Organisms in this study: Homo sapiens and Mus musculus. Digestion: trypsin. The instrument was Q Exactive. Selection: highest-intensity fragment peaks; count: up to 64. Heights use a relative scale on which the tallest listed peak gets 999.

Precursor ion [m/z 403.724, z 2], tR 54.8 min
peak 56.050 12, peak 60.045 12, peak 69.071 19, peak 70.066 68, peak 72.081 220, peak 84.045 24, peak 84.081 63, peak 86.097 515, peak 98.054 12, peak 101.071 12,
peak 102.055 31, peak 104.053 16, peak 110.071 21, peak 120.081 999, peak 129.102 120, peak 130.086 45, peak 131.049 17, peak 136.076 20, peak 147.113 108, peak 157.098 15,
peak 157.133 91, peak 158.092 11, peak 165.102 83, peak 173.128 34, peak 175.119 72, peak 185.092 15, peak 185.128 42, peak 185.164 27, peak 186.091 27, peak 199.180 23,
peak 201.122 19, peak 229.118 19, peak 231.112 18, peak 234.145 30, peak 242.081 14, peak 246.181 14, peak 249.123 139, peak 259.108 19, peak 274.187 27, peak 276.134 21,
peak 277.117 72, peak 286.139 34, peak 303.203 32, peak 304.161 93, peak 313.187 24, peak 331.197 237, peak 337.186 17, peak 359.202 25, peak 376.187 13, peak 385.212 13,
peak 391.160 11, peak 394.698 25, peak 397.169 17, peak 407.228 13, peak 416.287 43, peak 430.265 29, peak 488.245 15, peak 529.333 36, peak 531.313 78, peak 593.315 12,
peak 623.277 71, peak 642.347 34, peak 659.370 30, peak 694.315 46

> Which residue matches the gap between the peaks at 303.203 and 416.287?
Here the gap is 113.084, a match for leucine or isoleucine (L/I) with its residue mass of 113.084.

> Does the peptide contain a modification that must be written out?
Negative.

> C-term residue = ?
Lysine (K).

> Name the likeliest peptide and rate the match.
FQDLGVK
Confidence in the match: 99%

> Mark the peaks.
147.113 = y1; 246.181 = y2; 303.203 = y3; 416.287 = y4; 531.313 = y5; 659.370 = y6; 276.134 = b2; 391.160 = b3; 129.102 = y1-H2O; 130.086 = y1-NH3; 642.347 = y6-NH3; 259.108 = b2-NH3; 157.098 = internal GV; 201.122 = internal DL-CO; 229.118 = internal DL; 286.139 = internal DLG; 72.081 = immonium V; 84.045 = immonium Q-NH3; 84.081 = immonium K-NH3; 86.097 = immonium L/I; 101.071 = immonium Q; 120.081 = immonium F
Further peaks fit a co-eluting peptide: FEVVPSK, charge 2, m/z 403.23; its peaks: 234.145 = y2; 277.117 = b2; 331.197 = y3; 376.187 = b3; 430.265 = y4; 529.333 = y5